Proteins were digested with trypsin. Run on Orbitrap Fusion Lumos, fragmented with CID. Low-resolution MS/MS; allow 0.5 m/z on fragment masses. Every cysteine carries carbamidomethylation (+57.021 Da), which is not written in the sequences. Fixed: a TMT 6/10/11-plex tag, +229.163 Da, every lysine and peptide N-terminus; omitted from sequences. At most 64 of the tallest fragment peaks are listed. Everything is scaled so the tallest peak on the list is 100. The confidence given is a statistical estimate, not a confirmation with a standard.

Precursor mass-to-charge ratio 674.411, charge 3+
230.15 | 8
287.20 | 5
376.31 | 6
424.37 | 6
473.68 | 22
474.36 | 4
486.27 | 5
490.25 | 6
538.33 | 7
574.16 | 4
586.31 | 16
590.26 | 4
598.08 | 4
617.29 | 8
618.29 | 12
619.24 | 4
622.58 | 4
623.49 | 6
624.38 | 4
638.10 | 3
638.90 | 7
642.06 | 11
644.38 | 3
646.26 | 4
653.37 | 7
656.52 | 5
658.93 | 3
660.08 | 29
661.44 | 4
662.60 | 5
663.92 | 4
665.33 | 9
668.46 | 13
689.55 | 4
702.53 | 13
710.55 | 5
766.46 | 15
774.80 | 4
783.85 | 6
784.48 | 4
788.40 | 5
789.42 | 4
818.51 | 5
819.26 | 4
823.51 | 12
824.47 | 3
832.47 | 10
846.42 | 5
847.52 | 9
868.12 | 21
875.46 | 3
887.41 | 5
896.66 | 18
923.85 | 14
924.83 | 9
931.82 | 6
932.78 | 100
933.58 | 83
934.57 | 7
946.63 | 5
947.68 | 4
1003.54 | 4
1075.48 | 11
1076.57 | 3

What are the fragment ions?
y1 +K (376.31), y2 +N (490.25), y3 +K (847.52), y7++ (617.29), y9++ +GL (702.53), y12++ +PAY (868.12), b1 +G (287.20), b4 +PAY (618.29), b6 +GL (788.40), b7 +S (875.46), b11++ (766.46), b12++ +N (823.51), b8++ or y4++ (473.68), y8-NH3++ or y8-H2O++ (665.33), b9 or y5 (1075.48), parent-H2O+++ (668.46), b4 13C (619.24)

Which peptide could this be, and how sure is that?
GPAYGLSAEVKNK, 0.99

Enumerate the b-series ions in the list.
b1, b4, b6, b7, b11 and b12.